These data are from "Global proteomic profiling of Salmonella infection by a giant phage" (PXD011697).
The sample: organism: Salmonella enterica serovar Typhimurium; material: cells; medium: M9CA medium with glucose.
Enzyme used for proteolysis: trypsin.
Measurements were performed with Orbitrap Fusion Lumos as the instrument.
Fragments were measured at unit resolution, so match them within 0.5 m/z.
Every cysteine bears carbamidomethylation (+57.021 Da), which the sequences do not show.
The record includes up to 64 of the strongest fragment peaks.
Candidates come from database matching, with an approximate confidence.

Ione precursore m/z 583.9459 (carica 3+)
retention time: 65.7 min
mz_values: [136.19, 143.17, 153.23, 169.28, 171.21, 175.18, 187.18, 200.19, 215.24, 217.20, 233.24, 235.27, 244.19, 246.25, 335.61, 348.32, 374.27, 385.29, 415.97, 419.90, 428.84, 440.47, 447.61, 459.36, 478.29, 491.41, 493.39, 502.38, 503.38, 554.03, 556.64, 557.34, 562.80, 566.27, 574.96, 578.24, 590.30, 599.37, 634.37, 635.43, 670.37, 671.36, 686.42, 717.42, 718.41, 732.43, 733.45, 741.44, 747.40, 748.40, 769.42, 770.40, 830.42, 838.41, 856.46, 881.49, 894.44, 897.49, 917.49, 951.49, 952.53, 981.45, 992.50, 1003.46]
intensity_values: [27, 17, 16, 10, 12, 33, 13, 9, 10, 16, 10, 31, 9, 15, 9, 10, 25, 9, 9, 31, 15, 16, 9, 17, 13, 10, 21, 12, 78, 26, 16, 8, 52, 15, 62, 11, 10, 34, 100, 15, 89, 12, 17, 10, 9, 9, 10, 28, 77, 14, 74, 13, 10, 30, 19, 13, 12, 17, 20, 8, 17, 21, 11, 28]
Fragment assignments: {"y1": 175.18, "y2": 246.25, "y3": 374.27, "y4": 503.38, "y5": 634.37, "y6": 747.40, "y7": 894.44, "y8": 981.45, "y8(2+)": 491.41, "b5": 599.37, "b6": 670.37, "b7": 769.42, "b7(2+)": 385.29, "b8": 856.46, "b8(2+)": 428.84, "b9": 1003.46, "b9(2+)": 502.38, "b8-H2O": 838.41, "b8-H2O(2+)": 419.90, "b9-H2O(2+)": 493.39, "precursor-H2O(3+)": 578.24, "y5 M+1": 635.43, "b6 M+1": 671.36, "y6 M+1": 748.40, "b7 M+1": 770.40}
Call: RPETDAVSM(+15.99)LMEQAR [99%]
Chemical formula: C70H120N22O26S2
Matched intensity: 56%
Bond coverage: 10 of 14
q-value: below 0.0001